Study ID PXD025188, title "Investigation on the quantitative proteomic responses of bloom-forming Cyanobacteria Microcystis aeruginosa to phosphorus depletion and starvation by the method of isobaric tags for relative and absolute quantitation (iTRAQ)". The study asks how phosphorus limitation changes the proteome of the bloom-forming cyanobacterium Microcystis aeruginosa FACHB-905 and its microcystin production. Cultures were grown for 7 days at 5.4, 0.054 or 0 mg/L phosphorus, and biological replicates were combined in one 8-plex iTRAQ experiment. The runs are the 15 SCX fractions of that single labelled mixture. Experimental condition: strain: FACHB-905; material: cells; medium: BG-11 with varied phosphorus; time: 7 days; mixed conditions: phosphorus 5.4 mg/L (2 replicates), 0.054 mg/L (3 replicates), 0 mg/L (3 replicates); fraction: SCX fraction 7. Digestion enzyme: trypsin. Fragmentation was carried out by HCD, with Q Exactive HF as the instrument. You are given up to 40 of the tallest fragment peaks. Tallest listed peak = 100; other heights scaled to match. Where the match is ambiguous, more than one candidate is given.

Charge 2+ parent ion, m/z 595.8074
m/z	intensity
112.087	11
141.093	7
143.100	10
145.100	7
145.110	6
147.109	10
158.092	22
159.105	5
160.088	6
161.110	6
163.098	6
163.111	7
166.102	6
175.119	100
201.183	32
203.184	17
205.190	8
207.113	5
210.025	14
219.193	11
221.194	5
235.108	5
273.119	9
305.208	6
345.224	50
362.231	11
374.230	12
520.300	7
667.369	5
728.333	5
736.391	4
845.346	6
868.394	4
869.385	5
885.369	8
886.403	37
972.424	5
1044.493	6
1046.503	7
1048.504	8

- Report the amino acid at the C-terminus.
  Arginine, R.

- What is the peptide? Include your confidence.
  {"[iTRAQ8plex]-GTGFSFDR": "99%"}

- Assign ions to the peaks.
  112.087: Imm-R-NH3, 158.092: y1-NH3, 175.119: y1, 273.119: y2-NH3, 362.231: b1, 520.300: b3, 667.369: b4, 728.333: y6, 736.391: b5-H2O